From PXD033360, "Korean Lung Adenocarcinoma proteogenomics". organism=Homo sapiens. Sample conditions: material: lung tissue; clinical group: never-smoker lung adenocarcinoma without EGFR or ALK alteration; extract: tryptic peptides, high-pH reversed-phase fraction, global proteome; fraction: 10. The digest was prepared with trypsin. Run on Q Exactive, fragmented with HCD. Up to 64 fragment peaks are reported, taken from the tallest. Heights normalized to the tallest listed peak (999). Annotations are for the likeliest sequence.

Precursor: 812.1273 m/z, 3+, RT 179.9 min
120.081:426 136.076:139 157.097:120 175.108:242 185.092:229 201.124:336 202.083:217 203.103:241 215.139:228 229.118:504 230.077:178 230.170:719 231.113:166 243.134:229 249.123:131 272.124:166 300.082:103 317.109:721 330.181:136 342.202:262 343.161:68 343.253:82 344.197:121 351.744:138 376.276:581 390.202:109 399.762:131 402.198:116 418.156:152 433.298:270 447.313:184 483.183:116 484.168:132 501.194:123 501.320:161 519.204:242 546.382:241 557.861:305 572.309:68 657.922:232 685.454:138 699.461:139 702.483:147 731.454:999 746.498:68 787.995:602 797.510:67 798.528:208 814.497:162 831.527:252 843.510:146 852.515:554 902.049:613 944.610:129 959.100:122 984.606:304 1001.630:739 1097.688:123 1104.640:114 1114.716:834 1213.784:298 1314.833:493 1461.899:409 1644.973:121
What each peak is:
m/z 120.081: imm. F
m/z 175.108: a2
m/z 185.092: b2-H2O
m/z 201.124: int. TV
m/z 202.083: int. SN
m/z 203.103: b2
m/z 215.139: int. EI-CO
m/z 229.118: int. DI
m/z 230.077: int. ND
m/z 230.170: whole tag
m/z 231.113: int. FT-H2O
m/z 243.134: int. EI
m/z 249.123: int. FT
m/z 272.124: b3-H2O
m/z 317.109: int. SND
m/z 342.202: int. IVE
m/z 343.161: int. NDI
m/z 351.744: y4++
m/z 376.276: y1
m/z 390.202: int. EIF
m/z 418.156: int. TSND
m/z 501.194: b5-H2O
m/z 501.320: y7++
m/z 519.204: b5
m/z 557.861: y8++
m/z 657.922: y10++
m/z 685.454: y4-NH3
m/z 702.483: y4
m/z 731.454: y11++
m/z 787.995: y12++
m/z 814.497: y5-NH3
m/z 831.527: y5
m/z 843.510: y13-H2O++
m/z 852.515: y13++
m/z 902.049: y14++
m/z 944.610: y6
m/z 984.606: y7-NH3
m/z 1001.630: y7
m/z 1097.688: y8-NH3
m/z 1114.716: y8
m/z 1213.784: y9
m/z 1314.833: y10
m/z 1461.899: y11
Peptide: TTSNDIVEIFTVLGIEAVRK[TMT6plex] (confidence 99%)
Molecular formula: C106[13C]4H185N26[15N]O34; Bond coverage: 14 of 19; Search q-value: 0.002; From protein: DNA-directed RNA polymerase II subunit RPB1 (POLR2A, P24928); Residues: 1357-1376